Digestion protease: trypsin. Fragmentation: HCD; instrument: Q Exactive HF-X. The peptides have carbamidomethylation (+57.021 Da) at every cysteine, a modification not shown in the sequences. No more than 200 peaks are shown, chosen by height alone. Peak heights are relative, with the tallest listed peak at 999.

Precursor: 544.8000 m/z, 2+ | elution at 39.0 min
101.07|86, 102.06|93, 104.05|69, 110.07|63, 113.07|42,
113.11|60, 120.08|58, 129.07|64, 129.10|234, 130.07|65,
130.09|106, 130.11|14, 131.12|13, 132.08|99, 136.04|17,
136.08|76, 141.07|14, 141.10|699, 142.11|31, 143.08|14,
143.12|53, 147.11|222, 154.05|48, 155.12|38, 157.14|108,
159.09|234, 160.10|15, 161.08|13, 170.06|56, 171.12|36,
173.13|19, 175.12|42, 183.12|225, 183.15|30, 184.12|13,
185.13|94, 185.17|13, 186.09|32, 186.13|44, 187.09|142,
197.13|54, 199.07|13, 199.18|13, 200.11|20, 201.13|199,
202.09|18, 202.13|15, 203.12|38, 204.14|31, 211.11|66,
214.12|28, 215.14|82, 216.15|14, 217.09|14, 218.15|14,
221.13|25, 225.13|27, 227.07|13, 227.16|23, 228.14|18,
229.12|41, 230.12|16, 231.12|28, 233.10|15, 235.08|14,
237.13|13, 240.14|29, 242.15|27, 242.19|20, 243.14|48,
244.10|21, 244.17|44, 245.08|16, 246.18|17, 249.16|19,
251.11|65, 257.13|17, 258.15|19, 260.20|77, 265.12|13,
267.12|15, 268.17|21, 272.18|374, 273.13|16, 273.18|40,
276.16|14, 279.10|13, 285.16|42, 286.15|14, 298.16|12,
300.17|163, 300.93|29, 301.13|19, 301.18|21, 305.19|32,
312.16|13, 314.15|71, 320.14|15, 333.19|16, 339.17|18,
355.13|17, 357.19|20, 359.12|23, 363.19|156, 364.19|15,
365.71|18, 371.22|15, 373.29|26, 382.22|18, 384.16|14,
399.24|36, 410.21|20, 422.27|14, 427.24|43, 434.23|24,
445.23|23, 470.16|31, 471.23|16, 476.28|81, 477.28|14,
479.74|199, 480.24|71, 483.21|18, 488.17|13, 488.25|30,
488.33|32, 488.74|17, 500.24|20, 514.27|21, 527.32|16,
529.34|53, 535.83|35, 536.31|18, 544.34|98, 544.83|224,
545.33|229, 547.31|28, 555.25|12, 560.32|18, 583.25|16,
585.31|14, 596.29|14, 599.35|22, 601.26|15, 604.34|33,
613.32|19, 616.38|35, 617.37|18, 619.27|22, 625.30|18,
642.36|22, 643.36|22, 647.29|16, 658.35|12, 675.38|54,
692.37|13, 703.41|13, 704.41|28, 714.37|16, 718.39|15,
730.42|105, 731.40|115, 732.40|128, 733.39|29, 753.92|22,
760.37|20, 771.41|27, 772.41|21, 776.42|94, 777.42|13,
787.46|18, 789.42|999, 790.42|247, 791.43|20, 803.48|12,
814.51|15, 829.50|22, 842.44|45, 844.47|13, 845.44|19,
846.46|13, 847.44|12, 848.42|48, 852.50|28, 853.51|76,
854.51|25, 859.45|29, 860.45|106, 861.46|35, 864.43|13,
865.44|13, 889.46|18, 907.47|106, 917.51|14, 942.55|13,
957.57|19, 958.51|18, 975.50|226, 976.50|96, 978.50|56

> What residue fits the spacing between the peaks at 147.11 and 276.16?
The gap comes to 129.05. The residue that fits is glutamate (E), residue mass 129.04.

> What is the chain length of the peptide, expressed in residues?
10 residues in total.

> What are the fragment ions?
{"147.11": "y1 +K", "276.16": "y2 +E", "363.19": "y3 +S", "476.28": "y4 +I", "604.34": "y5 +Q", "675.38": "y6 +A", "732.40": "y7 +G", "789.42": "y8 +G", "975.50": "y9 +W", "488.25": "y9^2", "300.17": "b2 +IW", "357.19": "b3 +G", "613.32": "b6 +GAQ", "129.10": "y1-H2O", "130.09": "y1-NH3", "258.15": "y2-H2O", "658.35": "y6-NH3", "771.41": "y8-H2O", "479.74": "y9-NH3^2", "596.29": "b6-NH3", "272.18": "a2", "186.09": "int(GGA)", "257.13": "int(GAQ)", "314.15": "int(GGAQ)", "101.07": "Imm-Q", "102.06": "Imm-E", "159.09": "Imm-W", "130.11": "y1-H2O isotope", "160.10": "Imm-W isotope", "273.18": "a2 isotope", "301.18": "b2 isotope", "364.19": "y3 isotope", "477.28": "y4 isotope", "480.24": "y9-NH3^2 isotope", "772.41": "y8-H2O isotope", "790.42": "y8 isotope", "791.43": "y8 2nd isotope", "976.50": "y9 isotope"}

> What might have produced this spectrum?
IWGGAQISEK
Certainty: near certain

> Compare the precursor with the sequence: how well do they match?
The calculated m/z is 544.7904, so the error is +17.7 ppm.